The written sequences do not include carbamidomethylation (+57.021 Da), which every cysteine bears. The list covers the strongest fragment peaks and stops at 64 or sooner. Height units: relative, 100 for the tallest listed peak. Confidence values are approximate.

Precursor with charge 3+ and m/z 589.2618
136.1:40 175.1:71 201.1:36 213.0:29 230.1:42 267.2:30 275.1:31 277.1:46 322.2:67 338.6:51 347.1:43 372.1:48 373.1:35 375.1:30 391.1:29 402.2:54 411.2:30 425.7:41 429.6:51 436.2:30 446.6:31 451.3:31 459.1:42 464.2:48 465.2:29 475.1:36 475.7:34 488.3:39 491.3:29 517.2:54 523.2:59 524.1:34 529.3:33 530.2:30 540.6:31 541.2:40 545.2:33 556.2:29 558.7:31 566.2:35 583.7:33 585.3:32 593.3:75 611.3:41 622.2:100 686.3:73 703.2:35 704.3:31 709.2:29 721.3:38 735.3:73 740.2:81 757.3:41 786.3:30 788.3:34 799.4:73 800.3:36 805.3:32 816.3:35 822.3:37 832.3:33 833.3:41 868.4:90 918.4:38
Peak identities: 523.2 y5 | 686.3 y6 +Y | 799.4 y7 +L | 805.3 y13²⁺ | 464.2 b3 +RCF | 593.3 b4 +E | 740.2 b5 +M(+15.99) | 868.4 b6 +Q | 541.2 b8²⁺ +VL | 391.1 y7-H2O²⁺ | 436.2 a3 | 136.1 immonium Y | 800.3 y7 isotope
Peptide call: RCFEM(+15.99)QVLYGM(+15.99)GDK
Match probability: 99%
Mods: oxidation on M5 and oxidation on M11 | Chemical formula: C74H116N20O24S3 | Calculated mass: 1764.7633 Da | Error: +0.1 ppm | Share of listed intensity explained: 26% | Cleavages seen: 8 of 13 | Protein match: L-glutamate gamma-semialdehyde dehydrogenase (Tery_3446, Q10YY5) | Taxon: Trichodesmium erythraeum | Residues whose order the peaks leave open: C2-F3, G10-K14

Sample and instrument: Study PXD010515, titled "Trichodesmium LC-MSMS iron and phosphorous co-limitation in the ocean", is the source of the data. The sample analysed here came from Trichodesmium erythraeum IMS101. Enzyme: trypsin. The mass spectrometer used for acquisition was Orbitrap Fusion. Fragment tolerance: 0.5 m/z.